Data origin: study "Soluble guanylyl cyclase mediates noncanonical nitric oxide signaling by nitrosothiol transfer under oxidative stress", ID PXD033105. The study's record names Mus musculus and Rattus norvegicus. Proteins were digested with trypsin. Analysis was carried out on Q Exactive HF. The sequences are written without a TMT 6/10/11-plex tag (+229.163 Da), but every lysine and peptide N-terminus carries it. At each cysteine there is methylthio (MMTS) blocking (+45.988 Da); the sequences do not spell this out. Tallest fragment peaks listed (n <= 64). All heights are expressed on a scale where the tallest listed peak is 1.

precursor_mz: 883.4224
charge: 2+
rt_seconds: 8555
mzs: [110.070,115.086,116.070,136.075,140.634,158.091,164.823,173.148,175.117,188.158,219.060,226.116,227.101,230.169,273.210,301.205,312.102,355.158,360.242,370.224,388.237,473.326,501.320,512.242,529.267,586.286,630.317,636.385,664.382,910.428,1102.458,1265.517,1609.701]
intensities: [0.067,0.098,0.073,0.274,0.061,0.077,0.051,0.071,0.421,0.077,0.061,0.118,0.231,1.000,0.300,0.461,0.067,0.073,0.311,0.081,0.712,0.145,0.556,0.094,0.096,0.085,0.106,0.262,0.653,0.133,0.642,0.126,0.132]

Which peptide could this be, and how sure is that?
ASLYPCPETPQER (99%)

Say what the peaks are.
175.12 -> y1; 529.27 -> y4; 630.32 -> y5; 1102.46 -> y9; 1265.52 -> y10; 301.21 -> b1; 388.24 -> b2; 501.32 -> b3; 664.38 -> b4; 910.43 -> b6; 158.09 -> y1-NH3; 512.24 -> y4-NH3; 370.22 -> b2-H2O; 273.21 -> a1; 360.24 -> a2; 473.33 -> a3; 636.39 -> a4; 226.12 -> PQ internal; 227.10 -> PE internal; 355.16 -> PQE internal; 136.08 -> immonium Y; 230.17 -> tag ion

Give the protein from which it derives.
V-type proton ATPase 116 kDa subunit a 1 (Atp6v0a1, Q9Z1G4, Mus musculus), residues 249 to 261 (shared; other genes: 1).

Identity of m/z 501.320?
It is b3 at m/z 501.320: the first 3 residues (ASL), charge 1+.